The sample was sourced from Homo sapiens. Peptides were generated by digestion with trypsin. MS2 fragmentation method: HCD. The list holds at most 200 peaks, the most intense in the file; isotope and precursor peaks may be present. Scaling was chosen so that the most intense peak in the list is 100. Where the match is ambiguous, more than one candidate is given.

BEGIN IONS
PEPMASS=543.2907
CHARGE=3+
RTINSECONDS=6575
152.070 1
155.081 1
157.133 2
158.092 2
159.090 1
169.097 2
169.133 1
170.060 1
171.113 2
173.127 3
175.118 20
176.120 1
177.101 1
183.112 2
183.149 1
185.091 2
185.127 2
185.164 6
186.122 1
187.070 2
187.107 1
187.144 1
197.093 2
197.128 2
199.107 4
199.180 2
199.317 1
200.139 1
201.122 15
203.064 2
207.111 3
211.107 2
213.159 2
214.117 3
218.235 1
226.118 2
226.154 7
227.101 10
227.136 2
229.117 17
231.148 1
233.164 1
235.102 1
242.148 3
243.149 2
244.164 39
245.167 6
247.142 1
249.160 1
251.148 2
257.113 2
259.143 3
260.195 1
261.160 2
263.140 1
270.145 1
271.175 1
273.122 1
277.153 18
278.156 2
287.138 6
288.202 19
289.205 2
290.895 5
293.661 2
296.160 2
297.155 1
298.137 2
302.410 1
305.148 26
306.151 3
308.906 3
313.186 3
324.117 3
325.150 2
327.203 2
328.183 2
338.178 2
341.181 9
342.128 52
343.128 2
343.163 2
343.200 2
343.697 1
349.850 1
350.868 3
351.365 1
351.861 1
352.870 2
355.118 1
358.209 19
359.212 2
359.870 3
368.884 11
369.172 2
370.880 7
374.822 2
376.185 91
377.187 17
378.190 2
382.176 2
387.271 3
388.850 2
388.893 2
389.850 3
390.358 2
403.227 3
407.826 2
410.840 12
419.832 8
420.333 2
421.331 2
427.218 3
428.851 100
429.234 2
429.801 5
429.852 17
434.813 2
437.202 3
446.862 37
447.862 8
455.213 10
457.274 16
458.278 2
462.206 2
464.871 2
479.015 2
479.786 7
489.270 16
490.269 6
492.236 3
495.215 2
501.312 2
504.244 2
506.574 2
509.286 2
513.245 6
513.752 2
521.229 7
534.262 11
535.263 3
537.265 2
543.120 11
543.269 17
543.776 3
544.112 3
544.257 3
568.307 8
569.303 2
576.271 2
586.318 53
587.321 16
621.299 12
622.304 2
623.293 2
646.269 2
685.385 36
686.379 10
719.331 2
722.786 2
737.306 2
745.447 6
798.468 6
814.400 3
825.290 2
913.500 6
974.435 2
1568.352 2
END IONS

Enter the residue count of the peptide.
It has 14 residues.

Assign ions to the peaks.
| m/z | ion |
|---|---|
| 244.164 | y2 +PK |
| 358.209 | y3 +N |
| 457.274 | y4 +V |
| 293.661 | y5^2 +E |
| 685.385 | y6 +V |
| 343.200 | y6^2 |
| 798.468 | y7 +L |
| 913.500 | y8 +D |
| 305.148 | b2 +(+42.01)-VY |
| 376.185 | b3 +A |
| 489.270 | b4 +L |
| 586.318 | b5 +P |
| 226.154 | y2-H2O |
| 227.136 | y2-NH3 |
| 341.181 | y3-NH3 |
| 287.138 | b2-H2O |
| 568.307 | b5-H2O |
| 277.153 | a2 |
| 324.117 | int(PED-H2O) |
| 328.183 | int(DLV) |
| 342.128 | int(PED) |
| 455.213 | int(LPED) |
| 245.167 | y2 isotope |
| 278.156 | a2 isotope |
| 306.151 | b2 isotope |
| 343.128 | int(PED) isotope |
| 359.212 | y3 isotope |
| 377.187 | b3 isotope |
| 378.190 | b3 2nd isotope |
| 458.278 | y4 isotope |
| 490.269 | b4 isotope |
| 587.321 | b5 isotope |

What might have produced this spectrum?
(+42.01)-VYALPEDLVEVNPK, probability 0.99

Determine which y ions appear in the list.
y2, y3, y4, y5, y6, y7 and y8.

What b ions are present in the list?
b2, b3, b4 and b5.

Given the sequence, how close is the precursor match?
-0.1 ppm, based on a calculated m/z of 543.2908.